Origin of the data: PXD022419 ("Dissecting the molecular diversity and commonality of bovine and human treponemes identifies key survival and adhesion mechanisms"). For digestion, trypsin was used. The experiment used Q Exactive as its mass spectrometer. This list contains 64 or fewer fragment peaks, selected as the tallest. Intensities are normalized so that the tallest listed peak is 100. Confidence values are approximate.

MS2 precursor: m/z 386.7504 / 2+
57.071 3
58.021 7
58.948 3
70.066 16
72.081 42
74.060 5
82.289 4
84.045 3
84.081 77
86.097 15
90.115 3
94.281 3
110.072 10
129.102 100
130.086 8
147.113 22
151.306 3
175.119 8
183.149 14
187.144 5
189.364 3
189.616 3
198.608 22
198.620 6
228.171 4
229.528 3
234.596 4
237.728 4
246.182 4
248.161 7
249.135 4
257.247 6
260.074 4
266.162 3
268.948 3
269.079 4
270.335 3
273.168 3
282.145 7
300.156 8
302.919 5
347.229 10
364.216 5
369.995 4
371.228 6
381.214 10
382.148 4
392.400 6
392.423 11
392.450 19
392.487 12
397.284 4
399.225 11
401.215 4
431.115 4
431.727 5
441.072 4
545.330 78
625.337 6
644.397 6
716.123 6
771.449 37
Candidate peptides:
#1 KVPTTVK (good)
Mods: none | Theoretical neutral mass: 771.4854 Da | Mass error: +1.0 ppm | Intensity explained: 56% | Cleavages seen: 5 of 6 | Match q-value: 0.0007 | Protein match: Uncharacterized protein (TPHV1_20211, A0A0B7GSQ6) | Neutral mass: 771.486 Da | Residues whose order the peaks leave open: P3-T4
Matched peaks: {"70.066": "immonium P", "72.081": "immonium V", "74.060": "immonium T", "84.081": "immonium K-17", "129.102": "y1-18", "130.086": "y1-17", "147.113": "y1", "228.171": "b2", "246.182": "y2", "273.168": "y5(2+)", "282.145": "internal PTT-18", "300.156": "internal PTT", "347.229": "y3", "399.225": "internal VPTT", "545.330": "y5", "644.397": "y6"}